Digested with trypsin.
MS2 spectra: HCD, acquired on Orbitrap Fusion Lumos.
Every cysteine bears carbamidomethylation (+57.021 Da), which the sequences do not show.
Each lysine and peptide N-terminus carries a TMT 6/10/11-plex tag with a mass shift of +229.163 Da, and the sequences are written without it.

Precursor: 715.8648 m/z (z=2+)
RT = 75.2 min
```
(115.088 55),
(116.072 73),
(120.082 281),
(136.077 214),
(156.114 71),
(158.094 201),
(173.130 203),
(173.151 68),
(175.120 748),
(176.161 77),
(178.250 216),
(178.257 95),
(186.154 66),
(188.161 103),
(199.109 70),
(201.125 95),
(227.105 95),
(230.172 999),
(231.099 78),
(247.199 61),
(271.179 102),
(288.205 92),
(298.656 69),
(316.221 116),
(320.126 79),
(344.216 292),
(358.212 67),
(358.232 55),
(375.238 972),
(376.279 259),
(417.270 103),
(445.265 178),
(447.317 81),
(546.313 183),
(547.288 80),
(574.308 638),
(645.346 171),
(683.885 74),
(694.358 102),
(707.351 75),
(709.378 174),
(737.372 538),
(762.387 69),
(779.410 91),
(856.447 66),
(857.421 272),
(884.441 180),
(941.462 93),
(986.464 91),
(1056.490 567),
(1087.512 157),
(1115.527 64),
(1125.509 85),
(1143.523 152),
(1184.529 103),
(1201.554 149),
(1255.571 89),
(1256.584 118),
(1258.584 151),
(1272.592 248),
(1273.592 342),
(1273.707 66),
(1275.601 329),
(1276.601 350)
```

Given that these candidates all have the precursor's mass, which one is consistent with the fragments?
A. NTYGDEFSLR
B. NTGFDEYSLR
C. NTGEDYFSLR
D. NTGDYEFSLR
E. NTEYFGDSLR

Pick E, NTEYFGDSLR. Ion matches (b and y): 10 for A, 10 for B, 10 for C, 10 for D and 16 for E.

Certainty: almost certain, 99%
Explained peaks:
175.12: y1
288.21: y2
375.24: y3
547.29: y5
694.36: y6
857.42: y7
986.46: y8
1087.51: y9
344.22: b1
445.27: b2
574.31: b3
737.37: b4
884.44: b5
941.46: b6
1056.49: b7
1143.52: b8
158.09: y1-NH3
271.18: y2-NH3
358.21: y3-NH3
1125.51: b8-H2O
316.22: a1
417.27: a2
546.31: a3
709.38: a4
856.45: a5
1115.53: a8
707.35: prec-NH3++
173.13: internal-SL-CO
201.13: internal-SL
231.10: internal-TE
320.13: internal-FGD
120.08: immonium F
136.08: immonium Y
230.17: cleaved tag